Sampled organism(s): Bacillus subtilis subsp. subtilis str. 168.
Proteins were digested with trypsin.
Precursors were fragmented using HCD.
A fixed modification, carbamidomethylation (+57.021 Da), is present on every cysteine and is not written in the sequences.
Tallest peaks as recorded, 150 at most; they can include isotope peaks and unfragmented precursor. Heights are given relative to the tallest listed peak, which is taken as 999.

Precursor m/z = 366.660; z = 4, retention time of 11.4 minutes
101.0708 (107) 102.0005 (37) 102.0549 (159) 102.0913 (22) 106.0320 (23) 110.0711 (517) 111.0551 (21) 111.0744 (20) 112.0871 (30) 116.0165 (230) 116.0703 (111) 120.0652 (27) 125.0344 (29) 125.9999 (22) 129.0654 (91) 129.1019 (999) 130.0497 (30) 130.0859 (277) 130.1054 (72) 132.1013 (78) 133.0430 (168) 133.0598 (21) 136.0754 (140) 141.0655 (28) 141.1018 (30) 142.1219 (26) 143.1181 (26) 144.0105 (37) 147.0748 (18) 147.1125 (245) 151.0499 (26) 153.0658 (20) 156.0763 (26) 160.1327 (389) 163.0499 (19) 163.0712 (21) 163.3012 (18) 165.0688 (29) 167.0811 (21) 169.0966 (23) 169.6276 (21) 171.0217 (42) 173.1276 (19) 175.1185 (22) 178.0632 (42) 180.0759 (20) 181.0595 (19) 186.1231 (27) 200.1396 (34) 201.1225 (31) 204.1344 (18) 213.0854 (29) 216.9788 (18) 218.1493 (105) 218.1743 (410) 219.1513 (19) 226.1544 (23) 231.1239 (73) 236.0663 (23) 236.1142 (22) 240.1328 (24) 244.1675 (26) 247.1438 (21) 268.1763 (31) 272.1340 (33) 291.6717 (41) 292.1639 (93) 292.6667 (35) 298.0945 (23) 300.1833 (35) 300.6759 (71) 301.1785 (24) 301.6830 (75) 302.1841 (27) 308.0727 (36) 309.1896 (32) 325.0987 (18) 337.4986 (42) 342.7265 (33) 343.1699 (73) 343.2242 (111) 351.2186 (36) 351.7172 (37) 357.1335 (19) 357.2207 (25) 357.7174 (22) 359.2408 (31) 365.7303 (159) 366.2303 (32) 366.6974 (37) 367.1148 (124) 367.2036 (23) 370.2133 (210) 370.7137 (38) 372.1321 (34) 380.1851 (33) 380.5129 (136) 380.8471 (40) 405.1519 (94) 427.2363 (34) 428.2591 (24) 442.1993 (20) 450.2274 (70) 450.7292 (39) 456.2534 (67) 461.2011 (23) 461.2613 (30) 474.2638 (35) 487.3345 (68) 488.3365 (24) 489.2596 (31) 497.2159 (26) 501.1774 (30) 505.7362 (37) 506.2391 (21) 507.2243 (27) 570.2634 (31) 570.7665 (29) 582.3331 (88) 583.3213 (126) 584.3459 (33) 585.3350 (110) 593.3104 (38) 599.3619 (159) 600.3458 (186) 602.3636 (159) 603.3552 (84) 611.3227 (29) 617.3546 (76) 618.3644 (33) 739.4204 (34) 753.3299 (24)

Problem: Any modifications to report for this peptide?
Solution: Yes, specifically oxidation on M1.

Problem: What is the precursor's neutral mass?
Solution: 1462.611 Da, found by subtracting 1.00728 from the m/z and multiplying the difference by 4.

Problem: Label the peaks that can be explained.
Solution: 147.11 = y1 +K, 218.15 = y2 +A, 487.33 = y4 +RI, 244.17 = y4^2, 602.36 = y5 +D, 301.68 = y5^2, 739.42 = y6 +H, 370.21 = y6^2, 247.14 = y6^3, 450.23 = y7^2 +C, 308.07 = b2 +M[Oxidation]C, 129.10 = y1-H2O, 130.09 = y1-NH3, 200.14 = y2-H2O, 201.12 = y2-NH3, 584.35 = y5-H2O, 585.34 = y5-NH3, 570.26 = y9-NH3^2, 372.13 = b3-CH4SO, 501.18 = b4-CH4SO, 456.25 = int. DRIA, 101.07 = imm. Q, 102.05 = imm. E, 110.07 = imm. H, 112.09 = imm. R-NH3, 133.04 = imm. C(cam), 111.07 = imm. H isotope, 130.11 = y1-H2O isotope, 219.15 = y2 isotope, 302.18 = y5^2 isotope, 370.71 = y6^2 isotope, 450.73 = y7^2 isotope, 488.34 = y4 isotope, 570.77 = y9-NH3^2 isotope

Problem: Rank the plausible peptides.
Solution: M[Oxidation]CQECHDRIAK (99%)